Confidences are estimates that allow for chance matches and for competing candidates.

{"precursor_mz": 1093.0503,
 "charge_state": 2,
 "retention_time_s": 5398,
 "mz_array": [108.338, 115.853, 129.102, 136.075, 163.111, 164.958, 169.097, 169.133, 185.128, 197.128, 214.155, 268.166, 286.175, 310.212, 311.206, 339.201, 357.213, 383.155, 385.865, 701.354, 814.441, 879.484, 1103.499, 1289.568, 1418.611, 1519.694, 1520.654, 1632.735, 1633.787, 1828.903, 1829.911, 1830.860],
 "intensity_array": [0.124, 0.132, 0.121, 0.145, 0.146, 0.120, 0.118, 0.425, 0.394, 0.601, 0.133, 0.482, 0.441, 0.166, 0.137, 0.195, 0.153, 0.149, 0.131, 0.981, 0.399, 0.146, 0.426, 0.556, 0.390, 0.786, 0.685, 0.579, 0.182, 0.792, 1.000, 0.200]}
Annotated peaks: internal-AP at 169.10, internal-PV-CO at 169.13, b2 at 185.13, internal-PV at 197.13, b3-H2O at 268.17, b3 at 286.18, internal-PVI at 310.21, b4-H2O at 339.20, b4 at 357.21, y7 at 701.35, y8 at 814.44, y10 at 1103.50, y12 at 1418.61, y13 at 1519.69, y16 at 1828.90, y16 M+1 at 1829.91
Leading candidate: LATAPVITEWC(cam)ELPTGSSPR [good, 90%]
Mods: carbamidomethylation on C11 | Molecular formula: C96H153N25O31S | Theoretical neutral mass: 2184.0885 Da | Error: -1.1 ppm | Bond coverage: 8 of 19 | Stretches of unproven order: L1-A2, P5-I7, E9-W10, C11-E12, P14-R20

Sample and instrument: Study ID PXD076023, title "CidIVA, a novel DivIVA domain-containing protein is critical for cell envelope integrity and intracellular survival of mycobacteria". Conditions of this sample: organism: Mycobacterium smegmatis; material: cell lysate immunoprecipitate; treatment: anti-FLAG pull-down; time: 12 h growth. Proteolytic enzyme: trypsin. Which instrument and fragmentation? orbitrap and HCD.